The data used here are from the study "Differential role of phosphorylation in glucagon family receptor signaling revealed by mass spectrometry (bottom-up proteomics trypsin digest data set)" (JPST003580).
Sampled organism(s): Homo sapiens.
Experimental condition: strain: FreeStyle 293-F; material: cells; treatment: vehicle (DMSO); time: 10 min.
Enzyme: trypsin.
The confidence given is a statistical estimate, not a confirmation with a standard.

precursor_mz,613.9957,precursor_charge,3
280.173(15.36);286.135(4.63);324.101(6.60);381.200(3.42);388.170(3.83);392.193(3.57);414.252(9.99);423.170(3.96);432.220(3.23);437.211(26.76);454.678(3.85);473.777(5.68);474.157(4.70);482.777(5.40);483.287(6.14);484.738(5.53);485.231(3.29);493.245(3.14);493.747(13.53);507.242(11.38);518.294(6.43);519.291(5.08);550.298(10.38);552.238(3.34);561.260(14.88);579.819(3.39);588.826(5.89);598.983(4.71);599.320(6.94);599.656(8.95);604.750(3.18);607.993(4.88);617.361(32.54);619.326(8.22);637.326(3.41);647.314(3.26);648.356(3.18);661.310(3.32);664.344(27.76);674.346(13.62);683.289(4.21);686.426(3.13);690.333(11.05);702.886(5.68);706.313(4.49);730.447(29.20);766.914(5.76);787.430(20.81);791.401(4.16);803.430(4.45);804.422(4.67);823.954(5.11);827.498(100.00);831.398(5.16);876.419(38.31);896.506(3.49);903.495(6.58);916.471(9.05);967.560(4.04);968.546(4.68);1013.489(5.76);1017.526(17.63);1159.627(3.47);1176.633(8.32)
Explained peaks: y4 (518.29); y5 (617.36); y6 (730.45); y7 (827.50); y7^2+ (414.25); y8^2+ (482.78); y10 (1176.63); y10^2+ (588.83); y13^2+ (766.91); b3 (437.21); b4 (550.30); b5 (664.34); b6^2+ (381.20); b7 (876.42); b8 (1013.49); b8^2+ (507.24); y8-18^2+ (473.78); y10-17 (1159.63); y10-18^2+ (579.82); y11-17^2+ (637.33); b5-17 (647.31); a2 (280.17); precursor-18^3+ (607.99)
What it could be:
1. [Carbamidomethyl]-HLEINPDHPIVETLR (prob. 0.60)
2. H[Carbamidomethyl]LEINPDHPIVETLR (prob. 0.10)
Observed mass: 1838.965 Da